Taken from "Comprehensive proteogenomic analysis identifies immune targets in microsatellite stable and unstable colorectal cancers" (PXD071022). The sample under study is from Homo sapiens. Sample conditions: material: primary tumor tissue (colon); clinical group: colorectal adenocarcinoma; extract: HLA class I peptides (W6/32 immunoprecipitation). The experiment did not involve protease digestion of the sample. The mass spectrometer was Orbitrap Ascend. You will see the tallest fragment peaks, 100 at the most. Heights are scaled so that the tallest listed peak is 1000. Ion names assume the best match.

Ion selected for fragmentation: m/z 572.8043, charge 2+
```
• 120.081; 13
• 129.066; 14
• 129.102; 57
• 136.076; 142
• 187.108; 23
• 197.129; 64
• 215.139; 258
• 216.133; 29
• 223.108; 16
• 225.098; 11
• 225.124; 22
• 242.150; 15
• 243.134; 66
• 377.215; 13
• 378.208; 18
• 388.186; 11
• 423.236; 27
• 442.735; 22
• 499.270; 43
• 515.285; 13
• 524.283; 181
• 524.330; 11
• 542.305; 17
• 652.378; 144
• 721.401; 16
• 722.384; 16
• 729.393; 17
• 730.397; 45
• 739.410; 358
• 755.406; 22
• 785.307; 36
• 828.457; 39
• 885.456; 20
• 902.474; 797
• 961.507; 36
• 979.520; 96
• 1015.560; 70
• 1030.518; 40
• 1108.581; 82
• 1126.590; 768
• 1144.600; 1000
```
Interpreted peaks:
mz,ion
423.24,y(3) +TRF
524.28,y(4) +T
652.38,y(5) +K
739.41,y(6) +S
902.47,y(7) +Y
1015.56,y(8) +I
243.13,b(2) +EI
979.52,b(8)
721.40,y(6)-H2O
442.74,y(7)-H2O++
225.12,b(2)-H2O
388.19,b(3)-H2O
961.51,b(8)-H2O
215.14,a(2)
1144.60,p
216.13,internal-SK
120.08,immonium F
136.08,immonium Y
Suggested sequence: EIYSKTTRF - secure, 99%
Modified residues: none; Formula: C52H81N13O16; Monoisotopic mass: 1143.5924 Da; Bond coverage: 7 of 8; From protein: Replication factor C subunit 2 (RFC2, P35250); Location: 159-167; Species: Homo sapiens; Order not shown by the fragments: T7-R8